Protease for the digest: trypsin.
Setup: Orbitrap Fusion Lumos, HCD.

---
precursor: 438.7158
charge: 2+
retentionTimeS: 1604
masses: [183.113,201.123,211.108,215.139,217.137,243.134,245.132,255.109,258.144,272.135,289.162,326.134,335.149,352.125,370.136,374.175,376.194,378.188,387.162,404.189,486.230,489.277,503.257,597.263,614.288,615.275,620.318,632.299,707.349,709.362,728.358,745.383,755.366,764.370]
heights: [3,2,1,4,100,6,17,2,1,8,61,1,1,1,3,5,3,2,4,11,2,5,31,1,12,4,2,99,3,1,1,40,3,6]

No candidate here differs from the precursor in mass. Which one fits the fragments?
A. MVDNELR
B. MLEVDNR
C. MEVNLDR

Final answer: B, MLEVDNR. Matched b and y ions stand at 1 for A, 7 for B and 1 for C.

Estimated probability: 0.99
What each peak is:
m/z 217.137: a2
m/z 632.299: y5
m/z 289.162: y2
m/z 745.383: y6
m/z 503.257: y4
m/z 245.132: b2
m/z 614.288: y5-H2O
m/z 404.189: y3
m/z 272.135: y2-NH3
m/z 243.134: int. LE
m/z 374.175: b3
m/z 215.139: int. LE-CO
m/z 387.162: y3-NH3
m/z 615.275: y5-NH3
m/z 486.230: y4-NH3
m/z 728.358: y6-NH3
Probable co-eluting peptide: LGSMISNR (2+), giving b3 258.144, y3 376.194, y4 489.277, y5 620.318, y6 707.349, y7 764.370